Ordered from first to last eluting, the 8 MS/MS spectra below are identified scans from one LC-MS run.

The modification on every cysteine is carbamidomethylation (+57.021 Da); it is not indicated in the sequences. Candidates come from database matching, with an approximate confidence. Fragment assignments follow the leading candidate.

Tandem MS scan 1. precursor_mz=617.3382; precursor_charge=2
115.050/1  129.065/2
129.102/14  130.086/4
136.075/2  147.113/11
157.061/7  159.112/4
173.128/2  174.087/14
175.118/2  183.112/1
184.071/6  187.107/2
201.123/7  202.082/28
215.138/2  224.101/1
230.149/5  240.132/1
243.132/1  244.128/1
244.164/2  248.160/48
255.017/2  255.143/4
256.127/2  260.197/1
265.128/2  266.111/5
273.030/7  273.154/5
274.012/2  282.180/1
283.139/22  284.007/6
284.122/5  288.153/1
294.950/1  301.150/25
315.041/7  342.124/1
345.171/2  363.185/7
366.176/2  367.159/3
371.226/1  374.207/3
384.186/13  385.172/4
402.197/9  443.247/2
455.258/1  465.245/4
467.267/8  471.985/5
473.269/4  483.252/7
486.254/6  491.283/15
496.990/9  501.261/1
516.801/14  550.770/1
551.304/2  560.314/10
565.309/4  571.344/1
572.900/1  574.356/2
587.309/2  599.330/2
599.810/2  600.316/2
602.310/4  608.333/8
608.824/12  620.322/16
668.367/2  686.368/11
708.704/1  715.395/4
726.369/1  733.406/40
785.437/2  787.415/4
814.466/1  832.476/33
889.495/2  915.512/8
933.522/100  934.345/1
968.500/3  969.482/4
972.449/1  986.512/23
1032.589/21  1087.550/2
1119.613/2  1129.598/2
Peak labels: 147.113 [y1 +K] | 248.160 [y2 +T] | 363.185 [y3 +D] | 491.283 [y4 +K] | 620.322 [y5 +E] | 733.406 [y6 +L] | 832.476 [y7 +V] | 933.522 [y8 +T] | 467.267 [y8(2+)] | 1032.589 [y9 +V] | 516.801 [y9(2+)] | 1119.613 [y10 +S] | 560.314 [y10(2+)] | 202.082 [b2 +NS] | 301.150 [b3 +V] | 402.197 [b4 +T] | 501.261 [b5 +V] | 986.512 [b9] | 1087.550 [b10 +T] | 129.102 [y1-H2O] | 130.086 [y1-NH3] | 230.149 [y2-H2O] | 473.269 [y4-H2O] | 602.310 [y5-H2O] | 715.395 [y6-H2O] | 814.466 [y7-H2O] | 915.512 [y8-H2O] | 551.304 [y10-H2O(2+)] | 184.071 [b2-H2O] | 283.139 [b3-H2O] | 284.122 [b3-NH3] | 384.186 [b4-H2O] | 385.172 [b4-NH3] | 483.252 [b5-H2O] | 726.369 [b7-NH3] | 968.500 [b9-H2O] | 969.482 [b9-NH3] | 174.087 [a2] | 273.154 [a3] | 608.333 [precursor-H2O(2+)] | 608.824 [precursor-NH3(2+)] | 159.112 [int. SV-CO] | 173.128 [int. VT-CO] | 183.112 [int. VT-H2O] | 187.107 [int. SV] | 201.123 [int. VT] | 215.138 [int. LE-CO] | 243.132 [int. LE] | 244.128 [int. KD] | 288.153 [int. SVT] | 371.226 [int. LEK] | 443.247 [int. TVLE] | 486.254 [int. LEKD]
Leading candidate: NSVTVLEKDTK (high)
Mods: none | Calculated monoisotopic mass: 1232.6612 Da | Mass error: +0.5 ppm | Backbone bonds with an ion: 10 of 10 | Observed mass: 1232.662 Da | Order not shown by the fragments: none

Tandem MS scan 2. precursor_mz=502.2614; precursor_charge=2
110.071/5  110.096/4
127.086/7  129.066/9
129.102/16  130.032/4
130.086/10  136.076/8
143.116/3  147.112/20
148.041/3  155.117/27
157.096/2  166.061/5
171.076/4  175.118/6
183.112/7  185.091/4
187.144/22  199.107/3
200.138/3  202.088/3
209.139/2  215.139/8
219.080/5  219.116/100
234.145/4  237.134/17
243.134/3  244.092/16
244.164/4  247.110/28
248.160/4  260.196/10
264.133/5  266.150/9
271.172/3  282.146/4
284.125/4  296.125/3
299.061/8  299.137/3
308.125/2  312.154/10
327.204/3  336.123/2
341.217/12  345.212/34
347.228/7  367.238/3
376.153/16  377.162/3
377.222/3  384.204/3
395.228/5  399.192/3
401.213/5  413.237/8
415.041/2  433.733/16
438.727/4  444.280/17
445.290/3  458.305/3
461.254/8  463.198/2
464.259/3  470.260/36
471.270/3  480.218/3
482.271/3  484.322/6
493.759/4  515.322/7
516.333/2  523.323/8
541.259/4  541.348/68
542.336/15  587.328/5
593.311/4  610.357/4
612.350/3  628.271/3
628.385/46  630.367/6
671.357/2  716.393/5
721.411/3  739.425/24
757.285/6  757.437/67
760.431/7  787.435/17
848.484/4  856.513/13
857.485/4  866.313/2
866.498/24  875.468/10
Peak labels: 147.112 [y1 +K] | 260.196 [y2 +L] | 347.228 [y3 +S] | 444.280 [y4 +P] | 271.172 [y5(2+) +P] | 247.110 [b2 +M[+15.9949]V] | 376.153 [b3 +E] | 129.102 [y1-H2O] | 130.086 [y1-NH3] | 523.323 [y5-H2O] | 610.357 [y6-H2O] | 183.112 [b2-CH4SO] | 312.154 [b3-CH4SO] | 219.116 [a2] | 470.260 [precursor-CH4SO(2+)] | 264.133 [int. SPP-H2O] | 282.146 [int. SPP] | 395.228 [int. PPSL]
Leading candidate: M[+15.9949]VESPPSLK (high)
Mods: oxidation on M1 | Calculated monoisotopic mass: 1002.5056 Da | Mass error: +2.7 ppm | Backbone bonds with an ion: 7 of 8 | Observed mass: 1002.508 Da | Order not shown by the fragments: M1-V2

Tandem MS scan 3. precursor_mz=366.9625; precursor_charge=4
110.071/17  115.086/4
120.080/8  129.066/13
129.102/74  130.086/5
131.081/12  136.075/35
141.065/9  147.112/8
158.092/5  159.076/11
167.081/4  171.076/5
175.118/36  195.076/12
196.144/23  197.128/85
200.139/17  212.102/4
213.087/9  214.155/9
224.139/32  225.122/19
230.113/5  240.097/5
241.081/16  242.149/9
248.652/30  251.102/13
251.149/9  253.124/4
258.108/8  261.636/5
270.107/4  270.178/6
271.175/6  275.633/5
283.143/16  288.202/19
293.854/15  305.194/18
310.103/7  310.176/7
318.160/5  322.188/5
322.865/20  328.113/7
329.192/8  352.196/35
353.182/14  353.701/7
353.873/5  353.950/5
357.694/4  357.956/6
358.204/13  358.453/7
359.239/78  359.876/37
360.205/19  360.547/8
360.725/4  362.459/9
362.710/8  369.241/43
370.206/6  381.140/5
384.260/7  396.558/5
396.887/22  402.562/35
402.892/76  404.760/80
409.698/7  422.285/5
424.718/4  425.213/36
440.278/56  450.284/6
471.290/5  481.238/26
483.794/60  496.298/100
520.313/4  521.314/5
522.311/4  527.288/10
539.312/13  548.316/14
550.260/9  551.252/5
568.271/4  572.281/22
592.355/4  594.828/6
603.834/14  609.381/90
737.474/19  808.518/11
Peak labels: 175.118 [y1 +R] | 288.202 [y2 +L] | 359.239 [y3 +A] | 496.298 [y4 +H] | 248.652 [y4(2+)] | 609.381 [y5 +L] | 305.194 [y5(2+)] | 737.474 [y6 +K] | 369.241 [y6(2+)] | 808.518 [y7 +A] | 404.760 [y7(2+)] | 270.178 [y7(3+)] | 440.278 [y8(2+) +A] | 293.854 [y8(3+)] | 483.794 [y9(2+) +S] | 322.865 [y9(3+)] | 548.316 [y10(2+) +E] | 242.149 [b2 +QL] | 370.206 [b3 +Q] | 158.092 [y1-NH3] | 271.175 [y2-NH3] | 592.355 [y5-NH3] | 360.725 [y6-NH3(2+)] | 539.312 [y10-H2O(2+)] | 603.834 [y11-NH3(2+)] | 224.139 [b2-H2O] | 225.122 [b2-NH3] | 352.196 [b3-H2O] | 353.182 [b3-NH3] | 481.238 [b4-H2O] | 568.271 [b5-H2O] | 214.155 [a2] | 362.459 [precursor-H2O(4+)] | 131.081 [int. SA-CO] | 141.065 [int. SA-H2O] | 159.076 [int. SA] | 200.139 [int. AK] | 212.102 [int. SAA-H2O] | 230.113 [int. SAA] | 240.097 [int. QE-H2O] | 251.149 [int. LH] | 258.108 [int. QE] | 322.188 [int. LHA] | 384.260 [int. AAKL] | 450.284 [int. AKLH] | 110.071 [imm. H] | 362.710 [precursor-H2O(4+) iso1]
Leading candidate: QLQESAAKLHALR (high)
Mods: none | Calculated monoisotopic mass: 1463.8209 Da | Mass error: +0.0 ppm | Backbone bonds with an ion: 11 of 12 | Observed mass: 1463.821 Da | Order not shown by the fragments: Q1-L2

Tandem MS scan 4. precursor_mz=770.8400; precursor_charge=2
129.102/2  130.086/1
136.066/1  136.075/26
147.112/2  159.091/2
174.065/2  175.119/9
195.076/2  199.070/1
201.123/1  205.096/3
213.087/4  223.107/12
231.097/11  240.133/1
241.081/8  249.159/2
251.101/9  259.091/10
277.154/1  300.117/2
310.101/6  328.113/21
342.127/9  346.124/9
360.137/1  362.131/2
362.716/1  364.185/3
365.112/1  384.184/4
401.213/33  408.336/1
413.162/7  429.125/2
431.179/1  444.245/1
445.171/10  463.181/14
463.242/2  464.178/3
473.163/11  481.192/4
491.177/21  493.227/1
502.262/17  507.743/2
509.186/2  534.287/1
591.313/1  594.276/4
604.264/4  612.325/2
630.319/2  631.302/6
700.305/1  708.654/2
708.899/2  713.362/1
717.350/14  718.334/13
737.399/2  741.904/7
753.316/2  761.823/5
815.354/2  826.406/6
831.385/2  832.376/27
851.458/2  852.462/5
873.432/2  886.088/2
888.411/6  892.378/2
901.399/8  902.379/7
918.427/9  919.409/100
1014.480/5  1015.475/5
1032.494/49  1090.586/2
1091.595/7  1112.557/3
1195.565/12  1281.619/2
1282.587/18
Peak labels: 175.119 [y1 +R] | 401.213 [y3 +PE] | 502.262 [y4 +T] | 631.302 [y5 +Q[+0.9840]] | 718.334 [y6 +S] | 832.376 [y7 +N] | 919.409 [y8 +S] | 1032.494 [y9 +L] | 1195.565 [y10 +Y] | 1282.587 [y11 +S] | 259.091 [b2 +EE] | 346.124 [b3 +S] | 509.186 [b4 +Y] | 384.184 [y3-NH3] | 815.354 [y7-NH3] | 901.399 [y8-H2O] | 902.379 [y8-NH3] | 1014.480 [y9-H2O] | 1015.475 [y9-NH3] | 507.743 [y9-H2O(2+)] | 241.081 [b2-H2O] | 328.113 [b3-H2O] | 491.177 [b4-H2O] | 604.264 [b5-H2O] | 231.097 [a2] | 481.192 [a4] | 201.123 [int. LS] | 223.107 [int. SY-CO] | 249.159 [int. YL-CO] | 251.101 [int. SY] | 277.154 [int. YL] | 364.185 [int. SYL] | 493.227 [int. ESYL] | 136.075 [imm. Y]
Leading candidate: EESYLSNSQ[+0.9840]TPER (fairly high); alternatively EESYLSN[+0.9840]SQTPER (very low)
The fragments leave the site open.
Mods: deamidation on Q9 | Calculated monoisotopic mass: 1539.6689 Da | Mass error: -2.2 ppm | Backbone bonds with an ion: 10 of 12 | Observed mass: 1539.665 Da | Order not shown by the fragments: P11-E12

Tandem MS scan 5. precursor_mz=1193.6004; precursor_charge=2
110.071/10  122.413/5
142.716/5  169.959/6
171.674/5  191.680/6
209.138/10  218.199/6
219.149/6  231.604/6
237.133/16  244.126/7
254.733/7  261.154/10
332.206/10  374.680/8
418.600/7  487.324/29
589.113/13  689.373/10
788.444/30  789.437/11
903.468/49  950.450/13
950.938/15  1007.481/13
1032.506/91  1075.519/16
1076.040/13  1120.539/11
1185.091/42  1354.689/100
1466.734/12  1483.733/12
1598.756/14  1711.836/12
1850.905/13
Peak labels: 261.154 [y2 +NK] | 487.324 [y4 +LL] | 689.373 [y6 +SD] | 1354.689 [y12] | 1483.733 [y13 +E] | 1598.756 [y14 +D] | 1711.836 [y15 +I] | 1075.519 [y19(2+)] | 237.133 [b2 +HV] | 788.444 [b7] | 903.468 [b8 +D] | 1032.506 [b9 +E] | 950.450 [b17(2+)] | 1120.539 [b20(2+) +LLN] | 244.126 [y2-NH3] | 1466.734 [y13-NH3] | 332.206 [b3-H2O] | 209.138 [a2] | 1185.091 [precursor-NH3(2+)] | 110.071 [imm. H]
Leading candidate: HVLTSHIDEPPTQNQSDLLNK (fairly high)
Mods: none | Calculated monoisotopic mass: 2385.1925 Da | Mass error: -2.6 ppm | Backbone bonds with an ion: 9 of 20 | Observed mass: 2385.186 Da | Order not shown by the fragments: H1-V2, L3-H6, P10-Q15, S16-D17

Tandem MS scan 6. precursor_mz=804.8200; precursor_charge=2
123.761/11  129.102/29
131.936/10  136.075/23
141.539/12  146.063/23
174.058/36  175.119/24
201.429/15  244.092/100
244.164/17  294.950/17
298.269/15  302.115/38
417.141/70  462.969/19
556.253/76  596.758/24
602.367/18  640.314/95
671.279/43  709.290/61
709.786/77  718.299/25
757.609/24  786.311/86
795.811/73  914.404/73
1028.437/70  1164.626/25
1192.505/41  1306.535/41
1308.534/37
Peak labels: 175.119 [y1 +R] | 556.253 [y4 +MSY] | 671.279 [y5 +D] | 786.311 [y6 +D] | 914.404 [y7 +K] | 1028.437 [y8 +N] | 1306.535 [y10 +DY] | 709.290 [y11-NH3(2+)] | 795.811 [precursor-H2O(2+)] | 244.092 [int. QD] | 136.075 [imm. Y] | 709.786 [y11-NH3(2+) iso1]
Leading candidate: [+43.0058]-MQDYNKDDMSYR (high)
Mods: carbamylation on the N-terminus | Calculated monoisotopic mass: 1607.6344 Da | Mass error: -5.6 ppm | Backbone bonds with an ion: 7 of 11 | Observed mass: 1607.625 Da | Order not shown by the fragments: M1-Q2, D3-Y4, M9-Y11

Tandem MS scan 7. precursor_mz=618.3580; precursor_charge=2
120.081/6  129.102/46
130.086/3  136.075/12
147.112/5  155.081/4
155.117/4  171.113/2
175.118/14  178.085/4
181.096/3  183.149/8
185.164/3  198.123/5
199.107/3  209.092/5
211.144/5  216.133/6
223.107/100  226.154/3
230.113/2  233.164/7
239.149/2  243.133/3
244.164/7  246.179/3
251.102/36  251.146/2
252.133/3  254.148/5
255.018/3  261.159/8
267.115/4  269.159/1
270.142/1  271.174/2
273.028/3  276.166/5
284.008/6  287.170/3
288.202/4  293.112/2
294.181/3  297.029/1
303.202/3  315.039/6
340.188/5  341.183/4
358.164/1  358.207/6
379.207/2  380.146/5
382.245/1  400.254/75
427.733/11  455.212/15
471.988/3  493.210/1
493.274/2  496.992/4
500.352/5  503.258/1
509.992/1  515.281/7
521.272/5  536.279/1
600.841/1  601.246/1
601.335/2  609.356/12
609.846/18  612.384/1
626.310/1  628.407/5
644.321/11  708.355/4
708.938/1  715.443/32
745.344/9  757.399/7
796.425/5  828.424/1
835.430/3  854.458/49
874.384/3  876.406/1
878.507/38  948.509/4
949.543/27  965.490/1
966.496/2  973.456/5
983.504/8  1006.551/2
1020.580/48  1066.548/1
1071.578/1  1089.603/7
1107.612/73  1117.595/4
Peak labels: 175.118 [y1 +R] | 288.202 [y2 +L] | 500.352 [y4 +VL] | 628.407 [y5 +Q] | 715.443 [y6 +S] | 878.507 [y7 +Y] | 949.543 [y8 +A] | 1020.580 [y9 +A] | 1107.612 [y10 +S] | 216.133 [b2 +KS] | 287.170 [b3 +A] | 358.207 [b4 +A] | 521.272 [b5 +Y] | 835.430 [b8 +SQV] | 948.509 [b9 +L] | 271.174 [y2-NH3] | 1089.603 [y10-H2O] | 198.123 [b2-H2O] | 199.107 [b2-NH3] | 269.159 [b3-H2O] | 270.142 [b3-NH3] | 341.183 [b4-NH3] | 503.258 [b5-H2O] | 252.133 [b5-H2O(2+)] | 493.274 [a5] | 609.356 [precursor-H2O(2+)] | 609.846 [precursor-NH3(2+)] | 230.113 [int. SAA] | 136.075 [imm. Y]
Leading candidate: KSAAYSQVLLR (high)
Mods: none | Calculated monoisotopic mass: 1234.7034 Da | Mass error: -1.6 ppm | Backbone bonds with an ion: 10 of 10 | Observed mass: 1234.701 Da | Order not shown by the fragments: none

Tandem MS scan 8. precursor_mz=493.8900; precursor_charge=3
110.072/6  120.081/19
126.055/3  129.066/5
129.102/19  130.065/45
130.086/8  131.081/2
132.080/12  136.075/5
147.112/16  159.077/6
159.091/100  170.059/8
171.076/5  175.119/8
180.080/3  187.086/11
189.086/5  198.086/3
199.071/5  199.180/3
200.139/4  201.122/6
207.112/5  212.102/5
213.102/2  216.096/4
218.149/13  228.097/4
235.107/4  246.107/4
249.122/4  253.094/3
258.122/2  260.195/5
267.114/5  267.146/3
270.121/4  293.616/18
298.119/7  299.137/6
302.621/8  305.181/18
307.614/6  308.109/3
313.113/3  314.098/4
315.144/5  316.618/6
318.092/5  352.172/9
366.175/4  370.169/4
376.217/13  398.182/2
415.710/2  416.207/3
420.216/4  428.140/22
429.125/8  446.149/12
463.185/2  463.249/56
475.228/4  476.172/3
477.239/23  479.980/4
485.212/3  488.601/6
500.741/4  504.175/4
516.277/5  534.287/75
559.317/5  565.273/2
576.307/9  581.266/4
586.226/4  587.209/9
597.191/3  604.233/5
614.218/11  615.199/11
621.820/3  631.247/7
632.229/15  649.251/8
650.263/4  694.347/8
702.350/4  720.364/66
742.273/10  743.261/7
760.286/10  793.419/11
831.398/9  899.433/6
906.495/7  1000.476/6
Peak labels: 147.112 [y1 +K] | 218.149 [y2 +A] | 305.181 [y3 +S] | 376.217 [y4 +A] | 463.249 [y5 +S] | 534.287 [y6 +A] | 720.364 [y7 +W] | 216.096 [b2 +QS] | 446.149 [b4 +DD] | 632.229 [b5 +W] | 760.286 [b6 +Q] | 129.102 [y1-H2O] | 130.086 [y1-NH3] | 200.139 [y2-H2O] | 201.122 [y2-NH3] | 516.277 [y6-H2O] | 702.350 [y7-H2O] | 352.172 [y7-NH3(2+)] | 831.398 [y8-NH3] | 415.710 [y8-H2O(2+)] | 198.086 [b2-H2O] | 199.071 [b2-NH3] | 313.113 [b3-H2O] | 314.098 [b3-NH3] | 428.140 [b4-H2O] | 429.125 [b4-NH3] | 614.218 [b5-H2O] | 615.199 [b5-NH3] | 742.273 [b6-H2O] | 743.261 [b6-NH3] | 604.233 [a5] | 131.081 [int. AS-CO] | 159.077 [int. AS] | 228.097 [int. SAS-H2O] | 246.107 [int. SAS] | 258.122 [int. WA] | 315.144 [int. WQ] | 318.092 [int. SDD] | 159.091 [imm. W]
Leading candidate: QSDDWQWASASAK (fairly high)
Mods: none | Calculated monoisotopic mass: 1478.6426 Da | Mass error: +3.7 ppm | Backbone bonds with an ion: 10 of 12 | Observed mass: 1478.648 Da | Order not shown by the fragments: Q1-S2

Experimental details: The sample originates from Homo sapiens. Enzyme used for proteolysis: trypsin. Fragmentation technique: HCD.